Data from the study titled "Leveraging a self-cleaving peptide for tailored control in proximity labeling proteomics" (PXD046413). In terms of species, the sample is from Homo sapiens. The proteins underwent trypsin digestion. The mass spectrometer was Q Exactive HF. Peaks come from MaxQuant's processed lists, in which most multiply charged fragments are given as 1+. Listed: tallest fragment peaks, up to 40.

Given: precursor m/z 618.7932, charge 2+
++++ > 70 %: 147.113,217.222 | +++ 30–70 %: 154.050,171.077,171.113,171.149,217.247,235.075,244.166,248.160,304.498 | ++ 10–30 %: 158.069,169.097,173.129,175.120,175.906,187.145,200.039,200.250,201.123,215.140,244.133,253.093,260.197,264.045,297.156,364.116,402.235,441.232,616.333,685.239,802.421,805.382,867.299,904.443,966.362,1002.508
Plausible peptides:
1. SM[Oxidation]EASVDVSAPK (99%)
Mods: oxidation on M2 | Elemental formula: C50H85N13O21S | Theoretical neutral mass: 1235.5704 Da | Precursor mass error: +1.2 ppm | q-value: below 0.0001 | From protein: Protein AHNAK2 (AHNAK2, Q8IVF2) | Protein's organism: Homo sapiens | Stretches of unproven order: S1-M2, S5-V6, D7-V8, S9-A10
Fragment assignments:
  147.113 y1
  171.077 b2-CH4SO
  235.075 b2
  244.166 y2
  364.116 b3
  402.235 y4
  616.333 y6
  802.421 y8
  1002.508 y10